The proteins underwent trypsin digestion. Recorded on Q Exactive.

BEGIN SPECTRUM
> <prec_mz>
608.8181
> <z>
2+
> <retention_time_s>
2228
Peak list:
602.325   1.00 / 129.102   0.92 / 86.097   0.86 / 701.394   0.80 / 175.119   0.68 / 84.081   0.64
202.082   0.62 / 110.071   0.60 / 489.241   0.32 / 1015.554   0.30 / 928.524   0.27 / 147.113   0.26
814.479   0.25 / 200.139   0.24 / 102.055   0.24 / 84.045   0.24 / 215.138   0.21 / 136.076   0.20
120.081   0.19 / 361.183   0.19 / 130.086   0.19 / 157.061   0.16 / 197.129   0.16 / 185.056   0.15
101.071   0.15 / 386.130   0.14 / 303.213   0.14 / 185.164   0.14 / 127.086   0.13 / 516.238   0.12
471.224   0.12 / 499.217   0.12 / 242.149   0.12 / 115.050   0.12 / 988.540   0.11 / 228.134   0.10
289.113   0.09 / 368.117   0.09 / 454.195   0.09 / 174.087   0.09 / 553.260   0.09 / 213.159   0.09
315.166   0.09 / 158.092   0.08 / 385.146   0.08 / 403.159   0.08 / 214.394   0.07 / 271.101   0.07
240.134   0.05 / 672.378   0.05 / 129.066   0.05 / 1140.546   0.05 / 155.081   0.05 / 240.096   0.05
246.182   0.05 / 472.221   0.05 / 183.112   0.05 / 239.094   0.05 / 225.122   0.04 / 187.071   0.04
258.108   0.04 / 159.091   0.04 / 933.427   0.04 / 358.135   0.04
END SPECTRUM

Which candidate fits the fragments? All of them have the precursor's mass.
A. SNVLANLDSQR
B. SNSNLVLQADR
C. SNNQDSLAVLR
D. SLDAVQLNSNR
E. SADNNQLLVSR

Answer: B (SNSNLVLQADR). b and y ions that find a matching peak: 3 for A, 12 for B, 3 for C, 1 for D and 1 for E.

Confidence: 99%
Peak annotations: 84.045: Q-NH3 immonium, 86.097: L/I immonium, 101.071: Q immonium, 158.092: y1-NH3, 174.087: a2, 175.119: y1, 185.056: b2-NH3, 185.164: int LV-CO, 187.071: int AD, 200.139: int NL-CO, 202.082: b2, 213.159: int LV, 228.134: int NL, 242.149: int LQ, 271.101: b3-H2O, 289.113: b3, 315.166: int SNL, 361.183: y3, 385.146: b4-H2O, 386.130: b4-NH3, 403.159: b4, 489.241: y4, 499.217: b5-NH3, 516.238: b5, 602.325: y5, 701.394: y6, 814.479: y7, 928.524: y8, 1015.554: y9